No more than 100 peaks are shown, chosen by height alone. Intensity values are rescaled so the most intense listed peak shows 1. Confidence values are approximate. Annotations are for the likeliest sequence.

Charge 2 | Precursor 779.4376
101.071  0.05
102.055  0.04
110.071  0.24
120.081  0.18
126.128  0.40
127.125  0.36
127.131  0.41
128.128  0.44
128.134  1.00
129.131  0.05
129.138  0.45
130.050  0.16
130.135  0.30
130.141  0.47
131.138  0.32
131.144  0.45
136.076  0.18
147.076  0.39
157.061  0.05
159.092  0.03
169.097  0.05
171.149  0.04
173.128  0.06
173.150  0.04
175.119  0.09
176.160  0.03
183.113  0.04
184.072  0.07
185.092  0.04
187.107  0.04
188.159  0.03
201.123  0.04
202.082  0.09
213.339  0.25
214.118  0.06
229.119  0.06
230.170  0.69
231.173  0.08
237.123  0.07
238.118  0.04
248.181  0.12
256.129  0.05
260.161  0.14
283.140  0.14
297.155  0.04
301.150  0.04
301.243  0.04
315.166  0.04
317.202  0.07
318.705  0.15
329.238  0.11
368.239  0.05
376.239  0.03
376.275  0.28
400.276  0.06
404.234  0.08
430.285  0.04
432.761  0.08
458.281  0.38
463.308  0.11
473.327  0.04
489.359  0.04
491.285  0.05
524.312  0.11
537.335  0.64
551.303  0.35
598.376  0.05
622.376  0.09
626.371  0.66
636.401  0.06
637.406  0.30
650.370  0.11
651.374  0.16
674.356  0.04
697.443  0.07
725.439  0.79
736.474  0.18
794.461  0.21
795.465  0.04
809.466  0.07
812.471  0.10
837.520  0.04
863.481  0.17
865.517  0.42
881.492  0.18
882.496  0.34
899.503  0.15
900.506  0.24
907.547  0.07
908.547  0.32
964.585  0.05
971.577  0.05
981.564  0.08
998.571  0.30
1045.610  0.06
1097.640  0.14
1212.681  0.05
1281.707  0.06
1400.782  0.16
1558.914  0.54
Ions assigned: 147.076: y1, 260.161: y2, 329.238: b1, 458.281: b2, 626.371: b4, 725.439: b5, 812.471: b6, 899.503: b7, 998.571: b8, 1097.640: b9, 794.461: b6-H2O, 881.492: b7-H2O, 301.243: a1, 430.285: a2, 598.376: a4, 697.443: a5, 283.140: int VNS-H2O, 297.155: int NSI-H2O, 301.150: int VNS, 315.166: int NSI, 101.071: imm. Q, 102.055: imm. E, 230.170: tag ion, 126.128: tag reporter, 127.125: tag reporter, 127.131: tag reporter, 128.128: tag reporter, 128.134: tag reporter, 129.131: tag reporter, 129.138: tag reporter, 130.135: tag reporter, 130.141: tag reporter, 131.138: tag reporter, 131.144: tag reporter, 231.173: tag ion M+1, 795.465: b6-H2O M+1
Top candidate: [TMT6plex]-VEPAVSSVVNSIQ
Estimated probability: 99%
Other candidates: n/a
Modified residues: a TMT 6/10/11-plex tag on the N-terminus
Molecular formula: C65[13C]4H117N16[15N]O23
Monoisotopic mass: 1556.8613 Da
Error: -0.4 ppm
Cleavages seen: 10 of 12
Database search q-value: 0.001
Species: Homo sapiens
Precursor neutral mass: 1556.861 Da
Termini: one end was not made by the enzyme
Order taken from the database: P3-A4, N10-S11

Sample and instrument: Species sampled: Homo sapiens. The sample: material: esophageal biopsy; multiplexed: Barrett's esophagus, paired adjacent normal and non-Barrett's control biopsies. Proteins were proteolysed with trypsin. Mass spectrometer used: Q Exactive HF-X. Fragment peaks have been charge-reduced to 1+ wherever their charge could be determined.